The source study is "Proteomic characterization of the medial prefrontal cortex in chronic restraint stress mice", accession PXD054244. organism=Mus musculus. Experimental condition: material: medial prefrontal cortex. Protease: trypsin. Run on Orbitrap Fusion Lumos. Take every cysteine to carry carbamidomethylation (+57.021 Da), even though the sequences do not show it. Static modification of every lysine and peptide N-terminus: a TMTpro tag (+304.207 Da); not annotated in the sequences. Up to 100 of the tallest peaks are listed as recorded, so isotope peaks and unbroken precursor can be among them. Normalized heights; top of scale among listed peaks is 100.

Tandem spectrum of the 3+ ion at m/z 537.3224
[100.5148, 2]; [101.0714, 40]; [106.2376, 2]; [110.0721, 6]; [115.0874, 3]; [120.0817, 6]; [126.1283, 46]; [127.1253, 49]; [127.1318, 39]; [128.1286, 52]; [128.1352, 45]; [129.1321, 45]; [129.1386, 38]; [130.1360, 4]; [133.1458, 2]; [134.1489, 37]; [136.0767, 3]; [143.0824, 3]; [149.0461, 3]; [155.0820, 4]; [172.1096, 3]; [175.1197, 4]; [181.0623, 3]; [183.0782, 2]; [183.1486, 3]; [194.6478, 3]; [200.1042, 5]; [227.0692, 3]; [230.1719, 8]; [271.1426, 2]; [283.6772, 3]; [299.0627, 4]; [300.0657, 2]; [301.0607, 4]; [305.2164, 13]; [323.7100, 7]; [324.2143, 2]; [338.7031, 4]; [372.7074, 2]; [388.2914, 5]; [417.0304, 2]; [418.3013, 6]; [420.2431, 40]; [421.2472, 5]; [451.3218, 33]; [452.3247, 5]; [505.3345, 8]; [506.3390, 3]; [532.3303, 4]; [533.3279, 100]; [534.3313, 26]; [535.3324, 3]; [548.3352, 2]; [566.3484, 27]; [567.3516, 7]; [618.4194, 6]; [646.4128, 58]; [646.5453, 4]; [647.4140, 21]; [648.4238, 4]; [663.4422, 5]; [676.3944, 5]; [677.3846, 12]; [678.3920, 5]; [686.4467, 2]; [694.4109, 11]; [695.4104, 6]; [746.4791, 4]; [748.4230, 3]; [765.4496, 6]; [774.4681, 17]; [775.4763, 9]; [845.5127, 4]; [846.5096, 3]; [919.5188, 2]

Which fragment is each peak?
- 451.3218: y1
- 566.3484: y2
- 283.6772: y2^2
- 694.4109: y3
- 765.4496: y4
- 420.2431: b1
- 533.3279: b2
- 646.4128: b3
- 774.4681: b4
- 845.5127: b5
- 548.3352: y2-H2O
- 676.3944: y3-H2O
- 677.3846: y3-NH3
- 338.7031: y3-H2O^2
- 748.4230: y4-NH3
- 505.3345: a2
- 618.4194: a3
- 746.4791: a4
- 115.0874: int. AA-CO
- 143.0824: int. AA
- 172.1096: int. QA-CO
- 200.1042: int. QA
- 271.1426: int. QAA
- 101.0714: imm(Q)
- 305.2164: cleaved tag
- 126.1283: reporter
- 127.1253: reporter
- 127.1318: reporter
- 128.1286: reporter
- 128.1352: reporter
- 129.1321: reporter
- 129.1386: reporter
- 130.1360: reporter
- 133.1458: reporter
- 134.1489: reporter
- 421.2472: b1 isotope
- 452.3247: y1 isotope
- 506.3390: a2 isotope
- 534.3313: b2 isotope
- 535.3324: b2 2nd isotope
- 567.3516: y2 isotope
- 647.4140: b3 isotope
- 678.3920: y3-NH3 isotope
- 695.4104: y3 isotope
- 775.4763: b4 isotope
- 846.5096: b5 isotope

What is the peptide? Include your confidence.
1. DLLQAAQDK - almost certain, 99%